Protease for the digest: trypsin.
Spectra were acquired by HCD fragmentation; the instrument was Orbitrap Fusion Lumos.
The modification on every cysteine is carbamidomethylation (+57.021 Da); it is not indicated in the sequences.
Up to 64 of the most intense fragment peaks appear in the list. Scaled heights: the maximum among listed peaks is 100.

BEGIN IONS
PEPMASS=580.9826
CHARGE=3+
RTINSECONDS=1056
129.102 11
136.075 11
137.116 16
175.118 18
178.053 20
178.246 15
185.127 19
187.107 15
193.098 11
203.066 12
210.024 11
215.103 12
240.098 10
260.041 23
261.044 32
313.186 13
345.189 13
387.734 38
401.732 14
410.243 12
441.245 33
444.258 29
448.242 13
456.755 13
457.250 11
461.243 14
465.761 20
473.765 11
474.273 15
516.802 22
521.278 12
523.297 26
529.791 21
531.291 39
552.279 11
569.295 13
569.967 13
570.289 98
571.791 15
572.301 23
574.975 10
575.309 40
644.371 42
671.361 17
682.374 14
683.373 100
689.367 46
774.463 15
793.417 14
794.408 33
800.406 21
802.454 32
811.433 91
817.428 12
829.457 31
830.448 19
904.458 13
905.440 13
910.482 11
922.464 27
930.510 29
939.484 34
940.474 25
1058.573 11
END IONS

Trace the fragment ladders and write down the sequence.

The neutral mass is 1739.926 Da for the 3+ precursor at m/z 580.9826.

y ions in order from the C-terminus, measured from water plus a proton (19.018):
y1 185.127: +166.109 = R(+10.01)
y2 313.186: +128.059 = Q
y3 441.245: +128.059 = Q
y4 570.289: +129.044 = E
y5 683.373: +113.084 = L/I
y6 811.433: +128.060 = Q
y7 939.484: +128.051 = Q
Last y -> MH+ (whole peptide): 801.45 = residues left unassigned

b series, reading in from the N-terminus, initial value a proton (1.007):
b ion 689.367: +688.360 = residues left unassigned
b ion 802.454: +113.087 = L/I
b ion 930.510: +128.056 = Q
b ion 1058.573: +128.063 = Q

Reading, N- to C-terminus: [gap 688.360]LQQLEQQR(+10.01) (unresolved stretches are given as masses). Mass does not tell L from I, so L stands for either.

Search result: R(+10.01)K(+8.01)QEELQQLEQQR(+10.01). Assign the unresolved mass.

688.360 = R(+10.01)K(+8.01)QEE (calculated 688.362)
Calculated mass 1739.927 Da; observed 1739.926 Da.

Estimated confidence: confident
Assigned peaks: 185.127 y1 | 313.186 y2 | 345.189 b5++ | 401.732 b6++ | 441.245 y3 | 456.755 b7-H2O++ | 457.250 b7-NH3++ | 461.243 y7-H2O++ | 465.761 b7++ | 521.278 b8-NH3++ | 529.791 b8++ | 552.279 y4-H2O | 570.289 y4 | 574.975 precursor-H2O+++ | 575.309 precursor-NH3+++ | 671.361 b5-H2O | 683.373 y5 | 689.367 b5 | 774.463 a6 | 793.417 y6-H2O | 794.408 y6-NH3 | 802.454 b6 | 811.433 y6 | 922.464 y7-NH3 | 930.510 b7 | 939.484 y7 | 1058.573 b8